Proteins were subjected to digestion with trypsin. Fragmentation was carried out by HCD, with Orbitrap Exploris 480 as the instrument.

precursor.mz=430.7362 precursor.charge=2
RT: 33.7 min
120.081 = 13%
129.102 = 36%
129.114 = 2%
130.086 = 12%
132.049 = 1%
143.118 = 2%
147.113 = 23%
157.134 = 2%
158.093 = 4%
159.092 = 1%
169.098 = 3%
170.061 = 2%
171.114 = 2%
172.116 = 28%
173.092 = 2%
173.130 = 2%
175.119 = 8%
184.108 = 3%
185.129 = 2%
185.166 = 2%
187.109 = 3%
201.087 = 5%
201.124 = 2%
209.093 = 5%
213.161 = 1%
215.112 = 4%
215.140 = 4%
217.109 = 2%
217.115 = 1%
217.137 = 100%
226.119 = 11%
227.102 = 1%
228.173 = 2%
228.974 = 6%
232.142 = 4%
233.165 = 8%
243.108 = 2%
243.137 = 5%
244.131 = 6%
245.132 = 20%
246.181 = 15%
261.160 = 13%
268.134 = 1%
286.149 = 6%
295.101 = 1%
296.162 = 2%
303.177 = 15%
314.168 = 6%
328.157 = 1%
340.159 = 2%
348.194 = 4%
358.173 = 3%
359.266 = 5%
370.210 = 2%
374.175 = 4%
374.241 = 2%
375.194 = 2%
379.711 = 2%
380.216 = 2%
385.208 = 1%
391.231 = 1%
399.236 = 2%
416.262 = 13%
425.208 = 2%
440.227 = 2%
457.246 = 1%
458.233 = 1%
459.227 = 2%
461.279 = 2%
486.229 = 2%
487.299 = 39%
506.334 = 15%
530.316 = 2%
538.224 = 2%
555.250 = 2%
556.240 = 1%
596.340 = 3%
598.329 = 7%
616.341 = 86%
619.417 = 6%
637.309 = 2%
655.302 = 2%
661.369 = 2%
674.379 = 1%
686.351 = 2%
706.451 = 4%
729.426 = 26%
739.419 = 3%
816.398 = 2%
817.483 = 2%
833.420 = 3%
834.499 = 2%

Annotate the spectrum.
immonium R = 129.114 | int. AL-CO = 157.134 | y1-NH3 = 158.093 | int. EA-CO = 173.092 | y1 = 175.119 | int. AL = 185.129 | int. EA = 201.087 | y2-NH3 = 215.112 | a2 = 217.137 | y2 = 232.142 | b2 = 245.132 | y3-NH3 = 286.149 | y3 = 303.177 | b3 = 374.175 | int. EALA = 385.208 | y4-NH3 = 399.236 | y4 = 416.262 | y5 = 487.299 | y6-H2O = 598.329 | y6 = 616.341 | b7 = 686.351 | y7 = 729.426

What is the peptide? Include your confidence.
1. MLEALAGR (0.99)

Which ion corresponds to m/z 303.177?
m/z 303.177, ion y3, the last 3 residues (AGR), charge 1+.